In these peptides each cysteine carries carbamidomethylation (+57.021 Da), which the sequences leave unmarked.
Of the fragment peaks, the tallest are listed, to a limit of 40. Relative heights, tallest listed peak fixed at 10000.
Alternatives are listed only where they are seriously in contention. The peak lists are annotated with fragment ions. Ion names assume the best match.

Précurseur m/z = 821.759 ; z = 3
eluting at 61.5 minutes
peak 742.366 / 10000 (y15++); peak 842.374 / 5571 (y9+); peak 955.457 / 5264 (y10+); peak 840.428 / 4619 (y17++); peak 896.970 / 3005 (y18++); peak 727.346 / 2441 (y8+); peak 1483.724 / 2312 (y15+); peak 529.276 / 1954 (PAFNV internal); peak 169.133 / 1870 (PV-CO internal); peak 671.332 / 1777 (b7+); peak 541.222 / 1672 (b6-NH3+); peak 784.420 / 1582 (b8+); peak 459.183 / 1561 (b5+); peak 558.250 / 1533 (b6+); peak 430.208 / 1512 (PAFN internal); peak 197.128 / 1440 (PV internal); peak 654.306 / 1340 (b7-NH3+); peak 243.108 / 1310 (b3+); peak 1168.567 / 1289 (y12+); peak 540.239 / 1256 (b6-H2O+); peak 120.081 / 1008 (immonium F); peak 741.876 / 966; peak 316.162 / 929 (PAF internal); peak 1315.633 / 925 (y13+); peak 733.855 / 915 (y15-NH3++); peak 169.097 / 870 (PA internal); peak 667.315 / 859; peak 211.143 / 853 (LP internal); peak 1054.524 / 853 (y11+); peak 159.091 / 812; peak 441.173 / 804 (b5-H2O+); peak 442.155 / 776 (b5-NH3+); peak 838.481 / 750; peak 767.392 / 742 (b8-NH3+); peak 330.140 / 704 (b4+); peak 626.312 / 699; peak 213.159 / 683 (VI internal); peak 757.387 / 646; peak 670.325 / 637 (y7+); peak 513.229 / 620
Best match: AGNSEVILPVPAFNVIN[Deamidated]GGSHAGNK
P(correct): 99%
Alternatives: n/a
Calculated mass: 2462.2554 Da | From protein: Alpha-enolase (ENO1, P06733) | Protein positions: 138-162

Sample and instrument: This one is from Homo sapiens. The sample: clinical group: histologically normal; time: adult; material: kidney; extract: SDS-PAGE gel protein fractionation; method: gel fractionation, LTQ Orbitrap Velos; fraction: 17. Fragmentation type: HCD.